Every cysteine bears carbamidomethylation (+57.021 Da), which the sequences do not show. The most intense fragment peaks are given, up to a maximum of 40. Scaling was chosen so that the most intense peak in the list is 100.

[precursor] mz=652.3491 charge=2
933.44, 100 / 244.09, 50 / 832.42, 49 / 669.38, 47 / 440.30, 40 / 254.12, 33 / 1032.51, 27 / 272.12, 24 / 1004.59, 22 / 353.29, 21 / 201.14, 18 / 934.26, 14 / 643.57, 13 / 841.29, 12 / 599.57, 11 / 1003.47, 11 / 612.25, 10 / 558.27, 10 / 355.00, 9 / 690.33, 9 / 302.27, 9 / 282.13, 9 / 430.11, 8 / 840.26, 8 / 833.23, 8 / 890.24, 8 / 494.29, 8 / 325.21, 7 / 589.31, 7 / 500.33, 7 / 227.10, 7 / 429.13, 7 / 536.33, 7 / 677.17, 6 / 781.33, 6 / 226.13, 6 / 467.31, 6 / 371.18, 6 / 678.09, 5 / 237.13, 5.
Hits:
1. AVTVTYGGDPVPK, 99%
Molecular formula: C59H94N14O19
Precursor error: +1.3 ppm
Share of listed intensity explained: 71%
Cleavages seen: 6 of 12
Protein match: Filamin-C (Flnc, Q8VHX6)
Position in protein: 942-954
Taxon: Mus musculus
Cleavage: one end was not made by the enzyme
Residues whose order the peaks leave open: A1-T3, G8-D9, P10-K13
What each peak is: 440.30 = y_4 | 612.25 = y_6 | 669.38 = y_7 | 832.42 = y_8 | 933.44 = y_9 | 467.31 = y_9++ | 1032.51 = y_10 | 272.12 = b_3 | 371.18 = b_4 | 226.13 = y_2-H2O | 227.10 = y_2-NH3 | 325.21 = y_3-H2O | 558.27 = y_11-H2O++ | 254.12 = b_3-H2O | 353.29 = b_4-H2O | 244.09 = y_2 or a_3 | 643.57 = prec-H2O++ | 833.23 = y_8 iso1 | 934.26 = y_9 iso1

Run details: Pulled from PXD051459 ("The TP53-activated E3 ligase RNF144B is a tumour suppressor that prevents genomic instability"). The sample was sourced from Mus musculus. Sample details: material: oncogene-expressing (E1A, HRas G12V) mouse embryonic fibroblasts; genotype: control shRNA (Renilla); medium: DMEM with 10% FBS. enzyme=trypsin. Recorded with HCD fragmentation (instrument: Orbitrap Eclipse). Fragments were measured at unit resolution, so match them within 0.5 m/z.